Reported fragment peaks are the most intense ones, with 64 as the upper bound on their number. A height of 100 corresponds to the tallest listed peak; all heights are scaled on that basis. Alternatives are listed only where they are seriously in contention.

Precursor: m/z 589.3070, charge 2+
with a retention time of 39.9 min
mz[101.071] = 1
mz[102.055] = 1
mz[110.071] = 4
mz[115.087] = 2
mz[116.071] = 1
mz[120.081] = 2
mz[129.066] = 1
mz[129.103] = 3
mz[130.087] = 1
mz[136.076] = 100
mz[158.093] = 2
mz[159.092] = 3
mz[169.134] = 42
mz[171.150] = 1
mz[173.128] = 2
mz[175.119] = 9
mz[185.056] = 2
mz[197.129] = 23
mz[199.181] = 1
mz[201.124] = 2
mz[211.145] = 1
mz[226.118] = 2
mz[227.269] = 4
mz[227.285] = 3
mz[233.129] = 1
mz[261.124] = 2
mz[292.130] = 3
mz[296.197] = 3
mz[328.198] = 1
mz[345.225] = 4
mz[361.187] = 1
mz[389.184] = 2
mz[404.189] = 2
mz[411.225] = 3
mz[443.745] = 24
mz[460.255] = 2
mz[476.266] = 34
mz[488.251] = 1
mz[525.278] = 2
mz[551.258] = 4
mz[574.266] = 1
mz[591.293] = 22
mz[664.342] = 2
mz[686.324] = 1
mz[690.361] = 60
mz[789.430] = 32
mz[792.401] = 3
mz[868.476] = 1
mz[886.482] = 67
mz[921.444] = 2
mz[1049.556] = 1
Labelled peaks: {"a(2)": 101.071, "b(2)": 129.066, "imm(Y)": 136.076, "y(1)-NH3": 158.093, "int(PV-CO)": 169.134, "y(1)": 175.119, "int(PV)": 197.129, "int(YP-CO)": 233.129, "int(YP)": 261.124, "b(3)": 292.130, "int(PVV)": 296.197, "y(3)-NH3": 328.198, "y(3)": 345.225, "a(4)": 361.187, "b(4)": 389.184, "int(PVVD)": 411.225, "y(8)(2+)": 443.745, "a(5)": 460.255, "y(4)": 476.266, "b(5)": 488.251, "y(9)(2+)": 525.278, "y(5)-NH3": 574.266, "y(5)": 591.293, "y(6)": 690.361, "y(7)": 789.430, "y(8)-H2O": 868.476, "y(8)": 886.482, "y(9)": 1049.556}
Interpretation: AGYPVVDMGIR [0.99]
Modified residues: none | Formula: C52H84N14O15S | Monoisotopic mass: 1176.5961 Da | Bonds covered: 8 of 10 | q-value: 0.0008 | Neutral mass: 1176.599 Da | Specificity: one end was not made by the enzyme

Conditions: The peptides come from proteins digested with trypsin. Ions fragmented via HCD.